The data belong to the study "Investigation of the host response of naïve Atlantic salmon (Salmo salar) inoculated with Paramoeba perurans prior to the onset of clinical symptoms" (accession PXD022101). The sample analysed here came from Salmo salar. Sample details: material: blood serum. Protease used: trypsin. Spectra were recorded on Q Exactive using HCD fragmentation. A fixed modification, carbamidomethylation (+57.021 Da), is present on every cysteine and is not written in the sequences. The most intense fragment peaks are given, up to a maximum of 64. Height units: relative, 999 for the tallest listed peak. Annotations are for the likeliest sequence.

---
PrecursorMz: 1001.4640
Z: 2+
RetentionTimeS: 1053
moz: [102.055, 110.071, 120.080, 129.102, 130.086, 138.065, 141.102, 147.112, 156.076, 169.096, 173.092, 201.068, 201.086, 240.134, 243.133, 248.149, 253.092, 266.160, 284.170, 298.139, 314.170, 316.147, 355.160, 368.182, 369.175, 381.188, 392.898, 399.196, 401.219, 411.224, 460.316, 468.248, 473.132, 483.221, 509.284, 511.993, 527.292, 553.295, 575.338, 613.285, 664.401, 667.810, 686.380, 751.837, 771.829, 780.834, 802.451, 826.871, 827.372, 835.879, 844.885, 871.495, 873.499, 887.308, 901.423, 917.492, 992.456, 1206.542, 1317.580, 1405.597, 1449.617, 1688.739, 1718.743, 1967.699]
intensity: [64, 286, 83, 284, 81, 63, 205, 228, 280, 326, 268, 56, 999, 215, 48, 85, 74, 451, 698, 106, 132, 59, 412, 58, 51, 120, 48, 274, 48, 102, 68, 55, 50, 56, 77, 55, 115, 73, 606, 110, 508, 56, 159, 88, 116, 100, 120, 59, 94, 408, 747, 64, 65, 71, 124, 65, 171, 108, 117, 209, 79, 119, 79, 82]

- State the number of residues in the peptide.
  The peptide has 17 residues.

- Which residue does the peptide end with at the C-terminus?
  Lysine [K].

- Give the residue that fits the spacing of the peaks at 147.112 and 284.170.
  The step is 137.058; histidine (H) has residue mass 137.059 and matches it.

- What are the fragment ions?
  102.055 immonium E
110.071 immonium H
120.080 immonium F
129.102 y1-H2O
130.086 y1-NH3
141.102 internal PA-CO
147.112 y1
169.096 internal PA
173.092 a2
201.086 b2
240.134 internal PAA
243.133 internal EL
253.092 internal DH
266.160 y2-H2O
284.170 y2
314.170 b3
355.160 internal PAAD
381.188 y3-H2O
399.196 y3
411.224 b4
483.221 internal PAADQ
509.284 y4-H2O
527.292 y4
553.295 b6
667.810 y10++
751.837 y12-H2O++
802.451 y6
835.879 y14-H2O++
844.885 y14++
901.423 y15++
917.492 y7
992.456 precursor-H2O++
1206.542 y9
1317.580 y10-NH3
1449.617 y11
1688.739 y14
1718.743 b15

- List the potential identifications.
  1. AELPAADQCEDFKKDHK (90%)

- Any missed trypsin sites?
  Number missed: 2, directly after K13 and K14.

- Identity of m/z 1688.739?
  The peak at m/z 1688.739 comes from y14, that is, the last 14 residues (PAADQCEDFKKDHK), charge 1+.

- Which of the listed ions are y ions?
  y1, y2, y3, y4, y6, y7, y9, y10, y11, y14 and y15.

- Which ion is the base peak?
  The peak at m/z 201.086 is the ion b2, which here means the first 2 residues (AE), charge 1+.